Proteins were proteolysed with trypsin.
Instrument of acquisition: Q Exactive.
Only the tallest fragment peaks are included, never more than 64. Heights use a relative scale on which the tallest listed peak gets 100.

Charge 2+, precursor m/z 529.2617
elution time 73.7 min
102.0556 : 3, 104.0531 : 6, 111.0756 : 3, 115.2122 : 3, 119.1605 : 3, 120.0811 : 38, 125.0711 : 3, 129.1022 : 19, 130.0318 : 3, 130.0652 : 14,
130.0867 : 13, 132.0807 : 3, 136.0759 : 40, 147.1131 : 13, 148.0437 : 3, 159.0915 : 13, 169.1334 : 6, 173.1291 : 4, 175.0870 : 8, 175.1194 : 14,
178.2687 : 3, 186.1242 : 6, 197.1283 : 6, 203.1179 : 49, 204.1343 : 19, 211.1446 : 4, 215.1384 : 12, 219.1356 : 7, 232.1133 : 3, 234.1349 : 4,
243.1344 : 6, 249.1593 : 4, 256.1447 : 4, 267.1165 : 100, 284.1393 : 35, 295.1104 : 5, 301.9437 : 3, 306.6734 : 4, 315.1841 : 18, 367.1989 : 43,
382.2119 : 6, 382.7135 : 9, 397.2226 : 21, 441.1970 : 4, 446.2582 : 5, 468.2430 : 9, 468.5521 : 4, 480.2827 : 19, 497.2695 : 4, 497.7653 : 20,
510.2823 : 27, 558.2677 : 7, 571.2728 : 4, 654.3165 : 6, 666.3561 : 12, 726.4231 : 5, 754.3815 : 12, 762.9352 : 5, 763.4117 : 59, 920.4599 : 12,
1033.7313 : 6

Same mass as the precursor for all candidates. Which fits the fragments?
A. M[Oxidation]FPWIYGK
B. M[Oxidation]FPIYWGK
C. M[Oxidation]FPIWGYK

Option A, M[Oxidation]FPWIYGK.

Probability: 99%
Peaks accounted for:
m/z 147.1131: y1
m/z 204.1343: y2
m/z 367.1989: y3
m/z 480.2827: y4
m/z 666.3561: y5
m/z 763.4117: y6
m/z 382.2119: y6^2
m/z 295.1104: b2
m/z 129.1022: y1-18
m/z 130.0867: y1-17
m/z 186.1242: y2-18
m/z 267.1165: a2
m/z 256.1447: int. PW-28
m/z 284.1393: int. PW
m/z 397.2226: int. PWI
m/z 104.0531: immonium M
m/z 120.0811: immonium F
m/z 136.0759: immonium Y
m/z 159.0915: immonium W